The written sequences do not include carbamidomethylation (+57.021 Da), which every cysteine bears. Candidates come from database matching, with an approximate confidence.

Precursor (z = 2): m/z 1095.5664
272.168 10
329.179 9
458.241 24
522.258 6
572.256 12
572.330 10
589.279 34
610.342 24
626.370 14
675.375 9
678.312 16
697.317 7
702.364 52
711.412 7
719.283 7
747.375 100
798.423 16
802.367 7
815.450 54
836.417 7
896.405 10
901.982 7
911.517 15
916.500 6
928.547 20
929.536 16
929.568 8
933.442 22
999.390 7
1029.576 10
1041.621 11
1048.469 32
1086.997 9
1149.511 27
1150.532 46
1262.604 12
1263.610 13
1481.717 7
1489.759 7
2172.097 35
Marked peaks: 747.375 is y6; 815.450 is b7; 702.364 is b6; 589.279 is b5; 1048.469 is y9; 1149.511 is y10; 458.241 is b4; 933.442 is y8; 928.547 is b8; 798.423 is b7-NH3; 911.517 is b8-NH3; 1263.610 is y11 M+1; 1262.604 is y11; 572.256 is b5-NH3; 1041.621 is b9; 272.168 is y2
Best hit: NMVLMIILLTDGEPNTYPR [secure]
Elemental formula: C97H160N24O29S2
Theoretical neutral mass: 2189.1224 Da
Share of listed intensity explained: 61%
Order taken from the database: N1-L4, G12-E13, P14-Y17, P18-R19

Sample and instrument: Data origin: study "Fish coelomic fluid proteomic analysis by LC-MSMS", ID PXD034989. The protease here was trypsin. Acquisition was done on timsTOF Pro.